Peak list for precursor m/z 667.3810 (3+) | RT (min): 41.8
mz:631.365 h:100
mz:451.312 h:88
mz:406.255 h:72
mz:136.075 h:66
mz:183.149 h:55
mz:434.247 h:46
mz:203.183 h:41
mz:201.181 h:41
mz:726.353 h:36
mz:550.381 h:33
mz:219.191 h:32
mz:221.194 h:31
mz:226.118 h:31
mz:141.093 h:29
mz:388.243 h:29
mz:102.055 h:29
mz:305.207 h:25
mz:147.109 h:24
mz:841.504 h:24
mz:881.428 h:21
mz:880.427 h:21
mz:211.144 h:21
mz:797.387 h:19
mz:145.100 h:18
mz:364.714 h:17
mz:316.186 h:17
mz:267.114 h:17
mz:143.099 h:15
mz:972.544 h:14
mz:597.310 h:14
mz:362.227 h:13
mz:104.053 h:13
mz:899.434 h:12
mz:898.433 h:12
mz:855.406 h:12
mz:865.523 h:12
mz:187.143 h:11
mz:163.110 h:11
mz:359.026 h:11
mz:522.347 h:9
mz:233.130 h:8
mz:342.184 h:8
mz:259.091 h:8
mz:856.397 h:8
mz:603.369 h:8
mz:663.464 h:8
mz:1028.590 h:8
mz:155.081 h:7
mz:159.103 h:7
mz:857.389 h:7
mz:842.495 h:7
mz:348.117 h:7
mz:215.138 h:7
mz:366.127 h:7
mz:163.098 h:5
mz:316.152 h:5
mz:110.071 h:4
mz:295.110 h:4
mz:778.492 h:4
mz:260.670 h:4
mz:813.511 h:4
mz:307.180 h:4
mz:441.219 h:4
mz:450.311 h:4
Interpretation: [iTRAQ8plex]-TPQPIMYSDLVK[iTRAQ8plex]
Conf.: very strong, 99%
Modifications: an iTRAQ 8-plex tag on the N-terminus and an iTRAQ 8-plex tag on K12; Molecular formula: C77[13C]14H150N20[15N]2O25S; Calculated mass: 1999.1274 Da; Intensity explained: 39%; Neutral mass: 1999.121 Da; Order not fixed by the main ion series: P2-Q3, P4-I5
Assignments: imm(M) at 104.053, imm(Y) at 136.075, tag ion at 305.207, PIM internal at 342.184, YSD-H2O internal at 348.117, YSD internal at 366.127, b1+ at 406.255, y1+ at 451.312, y2+ at 550.381, a3+ at 603.369, b3+ at 631.365, y3+ at 663.464, y4+ at 778.492, a5+ at 813.511, b5+ at 841.504, y5+ at 865.523, b6+ at 972.544, y6+ at 1028.590

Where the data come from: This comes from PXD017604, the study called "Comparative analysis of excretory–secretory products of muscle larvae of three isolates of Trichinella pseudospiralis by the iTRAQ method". Organism(s): Trichinella pseudospiralis. ES proteins digested enzymatically, labelled with iTRAQ (113/117 USA, 114/118 AUS, 115/119 RUS), pooled and fractionated; LC-MS/MS on Q Exactive. Proteolytic enzyme: trypsin. The instrument was Q Exactive.